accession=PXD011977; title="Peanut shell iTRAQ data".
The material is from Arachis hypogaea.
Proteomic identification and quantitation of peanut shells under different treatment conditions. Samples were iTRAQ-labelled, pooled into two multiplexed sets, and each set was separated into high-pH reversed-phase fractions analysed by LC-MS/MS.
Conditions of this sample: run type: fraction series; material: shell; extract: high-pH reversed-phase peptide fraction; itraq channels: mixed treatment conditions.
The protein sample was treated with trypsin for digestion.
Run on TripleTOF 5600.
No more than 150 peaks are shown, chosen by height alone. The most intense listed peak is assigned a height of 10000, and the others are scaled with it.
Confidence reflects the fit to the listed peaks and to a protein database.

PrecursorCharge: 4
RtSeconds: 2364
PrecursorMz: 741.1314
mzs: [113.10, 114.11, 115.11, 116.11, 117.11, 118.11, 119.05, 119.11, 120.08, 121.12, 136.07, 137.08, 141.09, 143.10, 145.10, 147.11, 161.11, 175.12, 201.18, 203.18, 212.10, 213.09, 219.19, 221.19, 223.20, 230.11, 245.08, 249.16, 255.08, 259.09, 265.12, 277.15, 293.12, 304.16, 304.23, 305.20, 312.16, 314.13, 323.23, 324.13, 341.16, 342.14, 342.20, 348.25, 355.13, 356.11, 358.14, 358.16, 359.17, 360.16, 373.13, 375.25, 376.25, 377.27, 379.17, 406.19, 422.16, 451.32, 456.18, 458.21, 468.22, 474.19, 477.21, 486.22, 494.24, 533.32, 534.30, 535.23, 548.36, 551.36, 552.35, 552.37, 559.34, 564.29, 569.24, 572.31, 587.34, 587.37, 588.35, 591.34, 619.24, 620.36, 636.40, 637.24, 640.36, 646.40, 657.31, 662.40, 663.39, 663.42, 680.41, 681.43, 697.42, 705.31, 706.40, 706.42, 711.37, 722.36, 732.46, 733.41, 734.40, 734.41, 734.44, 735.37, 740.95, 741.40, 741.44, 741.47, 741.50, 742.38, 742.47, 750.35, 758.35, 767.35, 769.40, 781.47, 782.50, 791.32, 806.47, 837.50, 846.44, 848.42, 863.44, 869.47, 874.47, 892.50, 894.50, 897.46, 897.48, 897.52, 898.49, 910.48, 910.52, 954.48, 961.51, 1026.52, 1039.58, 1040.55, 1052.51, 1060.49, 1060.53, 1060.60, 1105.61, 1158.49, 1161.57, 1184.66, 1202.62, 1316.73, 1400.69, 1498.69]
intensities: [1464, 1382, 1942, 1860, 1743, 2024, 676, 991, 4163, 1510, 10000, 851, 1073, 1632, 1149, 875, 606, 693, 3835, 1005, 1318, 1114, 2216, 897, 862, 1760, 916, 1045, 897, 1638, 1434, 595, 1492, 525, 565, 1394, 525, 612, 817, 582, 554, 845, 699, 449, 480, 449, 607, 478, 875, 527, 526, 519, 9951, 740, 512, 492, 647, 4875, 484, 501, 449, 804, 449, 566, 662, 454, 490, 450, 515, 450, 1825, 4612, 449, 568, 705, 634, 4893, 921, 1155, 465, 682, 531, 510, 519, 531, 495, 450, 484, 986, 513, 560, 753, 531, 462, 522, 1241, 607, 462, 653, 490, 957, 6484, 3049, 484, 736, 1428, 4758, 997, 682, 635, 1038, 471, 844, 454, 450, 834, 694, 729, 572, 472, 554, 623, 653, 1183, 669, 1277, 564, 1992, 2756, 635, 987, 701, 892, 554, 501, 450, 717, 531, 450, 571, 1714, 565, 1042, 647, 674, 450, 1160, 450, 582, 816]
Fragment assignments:
m/z 451.32: y1 +K(+304.21)
m/z 552.37: y2 +T
m/z 680.41: y3 +Q
m/z 781.47: y4 +T
m/z 910.52: y5 +E
m/z 1202.62: y7 +YE
m/z 376.25: b1 +(+304.21)-A
m/z 587.34: b3 +PN
m/z 734.41: b4 +F
m/z 897.48: b5 +Y
m/z 1060.53: b6 +Y
m/z 1161.57: b7 +T
m/z 662.40: y3-H2O
m/z 663.39: y3-NH3
m/z 892.50: y5-H2O
m/z 706.40: y9-NH3++
m/z 1400.69: b9-H2O
m/z 348.25: a1
m/z 559.34: a3
m/z 706.42: a4
m/z 869.47: a5
m/z 212.10: internal PN
m/z 230.11: internal TQ
m/z 245.08: internal ED
m/z 259.09: internal EE
m/z 265.12: internal YT
m/z 359.17: internal PNF
m/z 406.19: internal LYE
m/z 422.16: internal YEE
m/z 136.07: imm. Y
m/z 113.10: tag reporter
m/z 114.11: tag reporter
m/z 115.11: tag reporter
m/z 116.11: tag reporter
m/z 117.11: tag reporter
m/z 118.11: tag reporter
m/z 119.11: tag reporter
m/z 121.12: tag reporter
m/z 137.08: imm. Y isotope
Peptide candidates:
#1 (+304.21)-APNFYYTQEDILYEETQTK(+304.21) (prob. 99%)
Modified residues: an iTRAQ 8-plex tag on the N-terminus and an iTRAQ 8-plex tag on K19; Molecular formula: C121[13C]14H201N29[15N]2O43; Calculated mass: 2960.4905 Da; Matched intensity: 46%; Bond coverage: 12 of 18; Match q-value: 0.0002; Residues whose order the peaks leave open: P2-N3, Q8-L12, Y13-E14